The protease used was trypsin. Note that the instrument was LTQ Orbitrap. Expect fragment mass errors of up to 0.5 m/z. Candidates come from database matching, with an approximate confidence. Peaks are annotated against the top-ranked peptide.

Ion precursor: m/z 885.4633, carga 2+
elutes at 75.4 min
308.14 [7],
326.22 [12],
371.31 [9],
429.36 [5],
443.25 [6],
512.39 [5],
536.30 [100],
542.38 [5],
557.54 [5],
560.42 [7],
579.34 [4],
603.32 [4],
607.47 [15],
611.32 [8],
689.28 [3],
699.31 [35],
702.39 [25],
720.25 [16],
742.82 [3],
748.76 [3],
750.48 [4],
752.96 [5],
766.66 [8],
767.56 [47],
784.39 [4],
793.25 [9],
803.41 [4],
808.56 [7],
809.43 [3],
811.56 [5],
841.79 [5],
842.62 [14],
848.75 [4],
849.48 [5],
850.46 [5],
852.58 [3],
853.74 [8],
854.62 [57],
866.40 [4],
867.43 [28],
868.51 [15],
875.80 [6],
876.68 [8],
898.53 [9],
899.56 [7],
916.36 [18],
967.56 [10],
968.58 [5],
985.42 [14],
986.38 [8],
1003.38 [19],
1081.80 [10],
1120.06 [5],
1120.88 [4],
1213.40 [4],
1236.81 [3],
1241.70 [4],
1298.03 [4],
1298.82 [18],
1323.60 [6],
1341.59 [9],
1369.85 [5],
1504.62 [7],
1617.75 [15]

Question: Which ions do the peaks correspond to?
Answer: 429.36 [y3+] | 767.56 [y6+] | 854.62 [y7+] | 967.56 [y8+] | 1081.80 [y9+] | 1241.70 [y10+] | 1298.82 [y11+] | 742.82 [y13++] | 793.25 [y14++] | 689.28 [b7+] | 803.41 [b8+] | 916.36 [b9+] | 1003.38 [b10+] | 1341.59 [b13+] | 1504.62 [b14+] | 1617.75 [b15+] | 750.48 [y6-NH3+] | 784.39 [y14-H2O++] | 898.53 [b9-H2O+] | 985.42 [b10-H2O+] | 1323.60 [b13-H2O+] | 876.68 [precursor-H2O++] | 968.58 [y8+ isotope]

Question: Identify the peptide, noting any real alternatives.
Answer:
1. ALTDAGC[Carbamidomethyl]NLSPLQYIK[Label:13C(6)] | 99%

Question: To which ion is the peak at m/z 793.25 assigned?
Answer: That peak, m/z 793.25, is y14++: the last 14 residues (TDAGCNLSPLQYIK), charge 2+.